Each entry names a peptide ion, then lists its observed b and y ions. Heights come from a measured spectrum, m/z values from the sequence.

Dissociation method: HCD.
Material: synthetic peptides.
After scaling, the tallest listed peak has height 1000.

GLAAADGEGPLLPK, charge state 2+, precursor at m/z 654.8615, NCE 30
147.11 ... 183 y1
171.11 ... 483 b2
242.15 ... 758 b3
244.17 ... 1000 y2
313.19 ... 289 b4
357.25 ... 151 y3
384.22 ... 108 b5
498.77 ... 47 y10^2
499.25 ... 45 b6
534.29 ... 57 y11^2
556.27 ... 25 b7
567.39 ... 59 y5
569.81 ... 17 y12^2
624.41 ... 269 y6
810.47 ... 346 y8
925.50 ... 517 y9
952.47 ... 64 b11
996.54 ... 473 y10
1065.56 ... 84 b12
1067.57 ... 332 y11
1138.61 ... 97 y12

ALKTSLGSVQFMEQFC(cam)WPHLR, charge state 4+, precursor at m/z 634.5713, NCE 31
175.12 ... 203 y1
185.13 ... 119 b2
261.66 ... 55 y4^2
288.20 ... 119 y2
354.70 ... 29 y5^2
379.72 ... 36 b8^2
414.27 ... 43 b4
425.26 ... 120 y3
434.72 ... 29 y6^2
468.55 ... 31 y10^3
493.29 ... 38 b10^2
501.30 ... 33 b5
508.25 ... 81 y7^2
522.31 ... 1000 y4
566.82 ... 28 b11^2
572.28 ... 135 y8^2
614.39 ... 51 b6
636.80 ... 150 y9^2
671.41 ... 136 b7
702.32 ... 261 y10^2
708.39 ... 348 y5
758.44 ... 341 b8
775.86 ... 229 y11^2
839.88 ... 93 y12^2
857.51 ... 124 b9
868.42 ... 287 y6
985.57 ... 85 b10
1015.49 ... 332 y7
1143.55 ... 116 y8
1272.59 ... 106 y9
1403.63 ... 44 y10

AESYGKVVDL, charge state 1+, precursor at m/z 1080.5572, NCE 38
201.09 ... 1000 b2
288.12 ... 870 b3
508.20 ... 134 b5
636.30 ... 192 b6
735.37 ... 603 b7

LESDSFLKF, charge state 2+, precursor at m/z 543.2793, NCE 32
166.09 ... 200 y1
243.13 ... 713 b2
294.18 ... 664 y2
330.17 ... 46 b3
407.27 ... 196 y3
445.19 ... 36 b4
554.33 ... 69 y4
641.37 ... 196 y5
679.29 ... 82 b6
756.39 ... 100 y6
792.38 ... 10 b7
843.42 ... 1000 y7
920.47 ... 18 b8
972.47 ... 393 y8

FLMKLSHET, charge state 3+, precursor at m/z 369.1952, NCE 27
120.07 ... 172 y1
249.11 ... 51 y2
261.16 ... 234 b2
293.65 ... 20 y5^2
357.69 ... 442 y6^2
386.17 ... 261 y3
392.20 ... 35 b3
423.21 ... 919 y7^2
429.24 ... 185 b7^2
473.20 ... 440 y4
479.75 ... 928 y8^2
493.76 ... 17 b8^2
586.28 ... 820 y5
714.38 ... 1000 y6
720.41 ... 20 b6
845.42 ... 237 y7
857.47 ... 37 b7